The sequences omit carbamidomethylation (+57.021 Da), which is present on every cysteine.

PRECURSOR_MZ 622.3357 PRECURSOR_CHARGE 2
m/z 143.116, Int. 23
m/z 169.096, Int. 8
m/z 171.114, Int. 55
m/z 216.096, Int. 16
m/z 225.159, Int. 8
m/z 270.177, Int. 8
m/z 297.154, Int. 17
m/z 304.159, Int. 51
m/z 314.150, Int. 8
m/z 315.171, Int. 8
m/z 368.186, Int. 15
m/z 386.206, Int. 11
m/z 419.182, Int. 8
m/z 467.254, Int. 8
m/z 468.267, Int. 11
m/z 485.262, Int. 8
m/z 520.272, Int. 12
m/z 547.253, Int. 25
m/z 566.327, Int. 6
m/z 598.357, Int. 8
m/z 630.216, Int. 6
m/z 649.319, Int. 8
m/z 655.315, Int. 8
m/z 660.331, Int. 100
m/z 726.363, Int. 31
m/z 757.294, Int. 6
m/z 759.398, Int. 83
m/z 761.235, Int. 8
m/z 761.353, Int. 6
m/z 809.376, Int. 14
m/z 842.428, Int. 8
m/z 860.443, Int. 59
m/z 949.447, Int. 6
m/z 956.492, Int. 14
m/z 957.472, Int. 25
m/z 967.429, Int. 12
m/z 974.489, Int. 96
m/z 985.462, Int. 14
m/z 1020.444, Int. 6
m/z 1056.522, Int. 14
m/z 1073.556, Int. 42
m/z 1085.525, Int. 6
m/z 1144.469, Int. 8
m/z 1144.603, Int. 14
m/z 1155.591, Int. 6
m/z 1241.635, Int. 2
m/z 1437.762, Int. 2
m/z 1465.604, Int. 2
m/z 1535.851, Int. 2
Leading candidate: VAVNTVLQDER (prob. 99%)
PTMs: none
Elemental formula: C52H90N16O19
Error: +0.0 ppm
Explained intensity: 73%
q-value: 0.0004
Protein match: Coatomer subunit beta (LOC101503982, A0A1S2YNP0)
Protein's organism: Cicer arietinum
Marked peaks:
143.12	a2
171.11	b2
216.10	int(NT)
270.18	b3
304.16	y2
386.21	int(AVNT)
419.18	y3
467.25	b5-18
485.26	b5
547.25	y4
566.33	b6-18
660.33	y5
759.40	y6
842.43	y7-18
860.44	y7
956.49	y8-18
957.47	y8-17
974.49	y8
1056.52	y9-17
1073.56	y9
1144.60	y10

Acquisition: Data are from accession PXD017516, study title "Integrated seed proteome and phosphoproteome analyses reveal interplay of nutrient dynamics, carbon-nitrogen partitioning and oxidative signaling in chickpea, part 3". Sample origin: Cicer arietinum. The protease used was trypsin. The data come from TripleTOF 6600.